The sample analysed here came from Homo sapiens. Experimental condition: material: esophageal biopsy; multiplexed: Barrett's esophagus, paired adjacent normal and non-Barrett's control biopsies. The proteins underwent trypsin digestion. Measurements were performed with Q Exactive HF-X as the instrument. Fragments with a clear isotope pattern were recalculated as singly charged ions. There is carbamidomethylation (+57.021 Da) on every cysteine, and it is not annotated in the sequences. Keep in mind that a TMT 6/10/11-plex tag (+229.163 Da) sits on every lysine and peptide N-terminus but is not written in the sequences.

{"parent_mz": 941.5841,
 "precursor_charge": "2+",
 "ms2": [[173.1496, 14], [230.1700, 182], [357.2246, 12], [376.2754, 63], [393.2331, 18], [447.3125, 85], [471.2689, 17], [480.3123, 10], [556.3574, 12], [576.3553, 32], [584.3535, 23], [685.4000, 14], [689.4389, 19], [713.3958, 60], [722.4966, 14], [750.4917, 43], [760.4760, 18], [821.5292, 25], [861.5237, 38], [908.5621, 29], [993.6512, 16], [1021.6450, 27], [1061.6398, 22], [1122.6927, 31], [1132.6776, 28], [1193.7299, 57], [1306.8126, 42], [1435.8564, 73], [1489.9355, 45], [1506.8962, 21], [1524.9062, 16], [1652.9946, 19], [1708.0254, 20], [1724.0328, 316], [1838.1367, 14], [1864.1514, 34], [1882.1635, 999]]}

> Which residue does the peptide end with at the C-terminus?
Lysine, i.e. K.

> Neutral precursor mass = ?
The neutral mass is 1881.154 Da, from (m/z − 1.00728) × 2.

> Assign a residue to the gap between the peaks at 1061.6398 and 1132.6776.
They sit 71.0378 apart, and that matches alanine (A) (residue mass 71.0371).

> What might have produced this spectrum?
YKASITALEAK [confident]

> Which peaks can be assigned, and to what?
1882.16 (prec), 230.17 (whole tag), 447.31 (y2), 1435.86 (b9), 376.28 (y1), 1193.73 (b7), 1489.94 (y10), 750.49 (b2), 1306.81 (b8), 861.52 (y6), 576.36 (y3), 1122.69 (b6), 908.56 (b4), 1132.68 (y9), 1021.65 (b5), 821.53 (b3), 1061.64 (y8), 1506.90 (b10), 689.44 (y4), 760.48 (y5), 393.23 (b1), 993.65 (a5), 722.50 (a2)

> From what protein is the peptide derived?
Myosin-9 (MYH9, P35579), residues 1805 to 1815.

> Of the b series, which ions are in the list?
b1, b2, b3, b4, b5, b6, b7, b8, b9 and b10.